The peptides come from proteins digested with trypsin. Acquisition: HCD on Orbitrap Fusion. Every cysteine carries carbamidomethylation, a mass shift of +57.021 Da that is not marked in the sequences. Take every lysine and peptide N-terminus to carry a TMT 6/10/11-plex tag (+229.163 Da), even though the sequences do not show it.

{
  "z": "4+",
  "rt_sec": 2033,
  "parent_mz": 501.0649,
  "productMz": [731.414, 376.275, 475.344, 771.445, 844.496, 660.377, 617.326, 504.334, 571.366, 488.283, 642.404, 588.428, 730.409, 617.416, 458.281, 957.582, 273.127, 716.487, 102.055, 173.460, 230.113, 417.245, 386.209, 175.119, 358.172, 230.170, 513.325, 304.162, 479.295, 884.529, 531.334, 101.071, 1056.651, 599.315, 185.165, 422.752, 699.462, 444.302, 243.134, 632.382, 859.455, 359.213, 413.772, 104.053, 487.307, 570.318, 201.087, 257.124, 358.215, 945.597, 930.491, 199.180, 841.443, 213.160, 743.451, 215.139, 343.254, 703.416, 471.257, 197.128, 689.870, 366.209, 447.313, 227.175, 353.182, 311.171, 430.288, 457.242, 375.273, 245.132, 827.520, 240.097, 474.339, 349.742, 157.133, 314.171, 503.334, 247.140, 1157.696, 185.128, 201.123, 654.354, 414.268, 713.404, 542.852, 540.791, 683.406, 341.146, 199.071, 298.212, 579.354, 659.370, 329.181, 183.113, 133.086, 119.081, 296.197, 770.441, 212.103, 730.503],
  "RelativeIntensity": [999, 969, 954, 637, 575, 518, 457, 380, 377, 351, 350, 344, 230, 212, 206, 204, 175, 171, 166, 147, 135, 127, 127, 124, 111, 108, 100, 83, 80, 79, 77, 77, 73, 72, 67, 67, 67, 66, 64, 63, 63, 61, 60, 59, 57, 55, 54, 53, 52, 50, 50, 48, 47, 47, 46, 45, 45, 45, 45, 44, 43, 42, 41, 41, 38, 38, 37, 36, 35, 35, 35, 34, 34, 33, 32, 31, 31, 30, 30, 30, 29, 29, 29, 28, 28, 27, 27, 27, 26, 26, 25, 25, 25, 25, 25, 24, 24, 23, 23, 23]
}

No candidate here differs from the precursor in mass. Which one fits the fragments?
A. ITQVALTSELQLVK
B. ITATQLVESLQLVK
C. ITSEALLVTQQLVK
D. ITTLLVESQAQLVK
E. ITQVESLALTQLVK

C. How many b and y ions match? 6 for A, 6 for B, 14 for C, 6 for D and 6 for E.

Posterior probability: 99%
What each peak is: 101.071 imm. Q; 102.055 imm. E; 157.133 int. AL-CO; 183.113 int. VT-H2O; 185.128 int. AL; 185.165 int. LV-CO; 199.180 int. LL-CO; 201.087 int. EA; 201.123 int. VT; 212.103 int. TQ-H2O; 213.160 int. LV; 227.175 int. LL; 230.113 int. TQ; 230.170 whole tag; 257.124 int. QQ; 298.212 int. ALL; 311.171 int. VTQ-H2O; 314.171 int. EAL; 329.181 int. VTQ; 343.254 b1; 358.172 int. TQQ; 376.275 y1; 444.302 b2; 457.242 int. VTQQ; 471.257 int. TQQL; 475.344 y2; 503.334 a3; 513.325 b3-H2O; 531.334 b3; 588.428 y3; 632.382 a4; 660.377 b4; 699.462 y4-NH3; 703.416 a5; 713.404 b5-H2O; 716.487 y4; 731.414 b5; 827.520 y5-NH3; 844.496 b6; 945.597 y6; 957.582 b7; 1056.651 b8; 1157.696 b9